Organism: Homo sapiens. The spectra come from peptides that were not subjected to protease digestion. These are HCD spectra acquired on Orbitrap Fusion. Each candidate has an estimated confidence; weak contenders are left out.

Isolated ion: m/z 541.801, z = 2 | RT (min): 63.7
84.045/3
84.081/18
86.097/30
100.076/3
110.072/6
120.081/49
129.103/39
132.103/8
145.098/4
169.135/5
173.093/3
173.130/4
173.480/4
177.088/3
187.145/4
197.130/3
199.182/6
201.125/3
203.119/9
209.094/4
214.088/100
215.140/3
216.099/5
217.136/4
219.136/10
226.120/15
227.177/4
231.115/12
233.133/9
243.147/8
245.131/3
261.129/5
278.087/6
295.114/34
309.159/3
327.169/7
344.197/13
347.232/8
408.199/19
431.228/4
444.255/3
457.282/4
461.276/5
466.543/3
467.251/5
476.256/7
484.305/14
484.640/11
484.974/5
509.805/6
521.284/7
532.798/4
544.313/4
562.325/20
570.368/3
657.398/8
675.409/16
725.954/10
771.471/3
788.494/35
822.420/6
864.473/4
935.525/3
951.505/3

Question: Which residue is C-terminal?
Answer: Leucine or isoleucine, written L/I.

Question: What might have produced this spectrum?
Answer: FM(ox)LITNKSL (99%)

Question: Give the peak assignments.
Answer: 120.081 (imm F), 788.494 (y7), 295.114 (b2), 86.097 (imm L/I), 562.325 (y5), 408.199 (b3), 84.081 (imm K-17), 675.409 (y6), 344.197 (b3-64), 231.115 (b2-64), 219.136 (y2), 233.133 (internal-M(ox)L-28), 243.147 (internal-NK), 657.398 (y6-18), 132.103 (y1), 347.232 (y3), 521.284 (b4), 476.256 (b8^2), 199.182 (internal-LI-28), 509.805 (parent-64^2), 216.099 (internal-TN), 461.276 (y4), 261.129 (internal-M(ox)L), 467.251 (b8-18^2), 187.145 (internal-IT-28), 544.313 (y5-18), 227.177 (internal-LI), 532.798 (parent-18^2), 431.228 (internal-TNKS), 864.473 (b7), 457.282 (b4-64), 951.505 (b8), 935.525 (y8), 197.130 (internal-IT-18), 215.140 (internal-IT), 771.471 (y7-17), 201.125 (y2-18)

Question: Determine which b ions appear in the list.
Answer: b2, b3, b4, b7 and b8.

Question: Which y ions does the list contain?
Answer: y1, y2, y3, y4, y5, y6, y7 and y8.

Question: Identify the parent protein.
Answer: Protein Churchill (CHURC1, Q8WUH1), residues 38 to 46.